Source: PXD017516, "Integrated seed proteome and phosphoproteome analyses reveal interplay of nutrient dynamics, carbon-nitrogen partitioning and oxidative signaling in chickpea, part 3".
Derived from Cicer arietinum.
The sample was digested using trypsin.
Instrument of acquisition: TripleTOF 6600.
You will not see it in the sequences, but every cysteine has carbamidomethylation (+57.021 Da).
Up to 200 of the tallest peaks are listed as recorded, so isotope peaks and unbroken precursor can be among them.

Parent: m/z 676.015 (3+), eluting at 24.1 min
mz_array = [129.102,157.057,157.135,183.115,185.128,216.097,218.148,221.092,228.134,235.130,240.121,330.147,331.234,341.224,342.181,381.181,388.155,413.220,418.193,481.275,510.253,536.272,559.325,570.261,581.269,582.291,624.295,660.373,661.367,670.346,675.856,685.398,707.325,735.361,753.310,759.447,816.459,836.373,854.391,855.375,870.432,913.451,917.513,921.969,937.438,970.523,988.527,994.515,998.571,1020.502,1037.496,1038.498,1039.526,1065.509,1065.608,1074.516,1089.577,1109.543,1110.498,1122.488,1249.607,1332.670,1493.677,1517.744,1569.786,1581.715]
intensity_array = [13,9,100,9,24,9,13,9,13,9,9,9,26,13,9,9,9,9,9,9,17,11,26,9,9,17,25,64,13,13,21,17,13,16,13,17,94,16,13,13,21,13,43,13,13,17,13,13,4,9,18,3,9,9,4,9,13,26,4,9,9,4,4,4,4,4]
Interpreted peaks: 218.148 -> y2 +AK, 331.234 -> y3 +L, 559.325 -> y5 +NN, 660.373 -> y6 +T, 759.447 -> y7 +V, 816.459 -> y8 +G, 917.513 -> y9 +T, 988.527 -> y10 +A, 1089.577 -> y11 +T, 1332.670 -> y13 +NE, 735.361 -> y14^2 +H, 185.128 -> b2 +AI, 937.438 -> b8, 1109.543 -> b10 +TA, 129.102 -> y1-H2O, 970.523 -> y10-H2O, 1020.502 -> b9-H2O, 1249.607 -> b12-H2O, 157.135 -> a2, 670.346 -> p-NH3^3, 216.097 -> int TN, 228.134 -> int NL
Sequences that fit:
1. AICIVHNETATGVTNNLAK (confidence 99%)
Modifications: only the fixed ones | Chemical formula: C85H144N26O29S | Calculated mass: 2025.0313 Da | Bond coverage: 12 of 18 | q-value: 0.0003 | Protein: alanine--glyoxylate transaminase (LOC101491355, A0A1S3E575) | Precursor neutral mass: 2025.023 Da